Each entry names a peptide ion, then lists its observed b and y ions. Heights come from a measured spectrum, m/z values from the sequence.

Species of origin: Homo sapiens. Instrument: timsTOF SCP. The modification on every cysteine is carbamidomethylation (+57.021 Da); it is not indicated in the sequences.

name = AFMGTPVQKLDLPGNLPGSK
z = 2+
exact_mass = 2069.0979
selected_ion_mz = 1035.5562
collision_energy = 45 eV
388.219;1.00 (y4)
501.303;0.68 (y5)
508.222;0.10 (b5)
769.420;0.43 (y8)
882.504;0.35 (y9)
1110.615;0.48 (y11)

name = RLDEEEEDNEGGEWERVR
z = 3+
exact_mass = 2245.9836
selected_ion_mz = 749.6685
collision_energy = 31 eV
385.219;0.39 (b3)
494.752;0.98 (y8^2)
616.294;1.00 (y10^2)
643.305;0.39 (b5)
673.808;0.58 (y11^2)
738.329;0.61 (y12^2)
772.347;0.50 (b6)
802.850;0.67 (y13^2)
901.390;0.30 (b7)
931.893;0.38 (y15^2)
1016.417;0.28 (b8)

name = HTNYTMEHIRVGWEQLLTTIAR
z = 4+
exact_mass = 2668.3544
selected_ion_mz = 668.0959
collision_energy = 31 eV
337.713;0.63 (y6^2)
359.240;1.00 (y3)
460.288;0.65 (y4)
561.336;0.64 (y5)
674.420;0.48 (y6)
720.346;0.37 (b12^2)
941.936;0.73 (b15^2)
961.534;0.68 (y16^2)
998.478;0.71 (b16^2)

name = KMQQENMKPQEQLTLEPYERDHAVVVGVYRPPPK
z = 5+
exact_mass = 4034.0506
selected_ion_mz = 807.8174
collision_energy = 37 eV
388.201;0.68 (b3)
438.271;0.69 (y4)
445.697;0.65 (b7^2)
457.266;0.16 (y8^2)
506.801;0.71 (y9^2)
556.335;1.00 (y10^2)
594.372;0.74 (y5)
645.302;0.40 (b5)
686.821;0.72 (b11^2)
757.436;0.58 (y6)
807.392;0.77 (b13^2)
856.504;0.07 (y7)
857.916;0.45 (b14^2)
890.386;0.34 (b7)
913.525;0.64 (y8)
914.458;0.39 (b15^2)
978.979;0.85 (b16^2)
1012.594;0.46 (y9)
1018.481;0.68 (b8)

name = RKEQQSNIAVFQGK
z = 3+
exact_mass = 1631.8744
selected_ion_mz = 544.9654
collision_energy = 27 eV
332.193;0.44 (y3)
414.246;0.45 (b3)
436.223;0.59 (b7^2)
479.261;0.46 (y4)
482.267;0.49 (y9^2)
492.765;1.00 (b8^2)
528.283;0.90 (b9^2)
542.305;0.42 (b4)
577.817;0.47 (b10^2)
578.330;0.76 (y5)
649.367;0.73 (y6)
651.352;0.48 (b11^2)
670.363;0.41 (b5)
715.381;0.50 (b12^2)
757.395;0.59 (b6)
762.451;0.47 (y7)
871.438;0.20 (b7)
876.494;0.59 (y8)
963.526;0.38 (y9)
1301.696;0.34 (b11)

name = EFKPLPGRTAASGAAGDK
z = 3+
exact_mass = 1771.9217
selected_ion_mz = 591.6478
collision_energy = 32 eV
390.198;0.45 (y4)
579.797;0.48 (y13^2)
684.865;1.00 (y15^2)
747.363;0.28 (y9)
925.525;0.25 (b8)
1158.586;0.09 (y13)

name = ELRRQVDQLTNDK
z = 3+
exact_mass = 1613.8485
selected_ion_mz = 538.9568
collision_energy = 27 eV
262.140;0.70 (y2)
376.183;0.42 (y3)
449.249;1.00 (b7^2)
477.230;0.59 (y4)
555.336;0.67 (b4)
569.820;0.81 (b9^2)
620.344;0.95 (b10^2)
677.365;0.47 (b11^2)
718.373;0.23 (y6)
734.879;0.84 (b12^2)